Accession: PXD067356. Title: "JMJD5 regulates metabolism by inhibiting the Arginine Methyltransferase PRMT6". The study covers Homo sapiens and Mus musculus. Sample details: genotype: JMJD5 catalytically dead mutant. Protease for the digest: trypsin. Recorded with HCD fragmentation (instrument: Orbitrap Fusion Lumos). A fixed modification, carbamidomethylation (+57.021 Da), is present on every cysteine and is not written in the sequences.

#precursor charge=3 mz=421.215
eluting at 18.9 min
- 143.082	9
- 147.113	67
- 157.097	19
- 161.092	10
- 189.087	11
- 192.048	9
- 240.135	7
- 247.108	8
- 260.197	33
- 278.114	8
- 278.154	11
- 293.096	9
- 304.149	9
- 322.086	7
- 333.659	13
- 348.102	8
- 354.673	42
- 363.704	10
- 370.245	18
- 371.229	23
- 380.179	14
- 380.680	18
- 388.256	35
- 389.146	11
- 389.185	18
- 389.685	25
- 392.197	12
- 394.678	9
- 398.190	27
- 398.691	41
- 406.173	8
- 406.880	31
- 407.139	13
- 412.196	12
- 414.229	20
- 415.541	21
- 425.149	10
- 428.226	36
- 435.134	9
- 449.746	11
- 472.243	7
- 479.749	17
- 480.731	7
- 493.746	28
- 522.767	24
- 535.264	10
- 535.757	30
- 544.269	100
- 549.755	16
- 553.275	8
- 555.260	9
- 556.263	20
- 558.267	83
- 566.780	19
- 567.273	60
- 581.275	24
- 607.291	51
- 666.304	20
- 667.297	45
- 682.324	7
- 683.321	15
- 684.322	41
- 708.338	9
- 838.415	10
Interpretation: [Carbamyl]-IQREREMEK, probability 85%
Modifications: carbamylation on the N-terminus
Molecular formula: C50H88N18O18S
Bond coverage: 5 of 8
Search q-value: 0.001
Protein match: Nuclear speckle splicing regulatory protein 1 (NSRP1, Q9H0G5)
Measured neutral mass: 1260.623 Da
Labelled peaks: y1 147.113; b1 157.097; b5++ 363.704; y3-H2O 389.185; prec-NH3+++ 415.541; b6++ 428.226; y7-NH3++ 480.731; b7++ 493.746; y8-H2O++ 544.269; b8-NH3++ 549.755; y8++ 553.275; b8++ 558.267; b6-NH3 838.415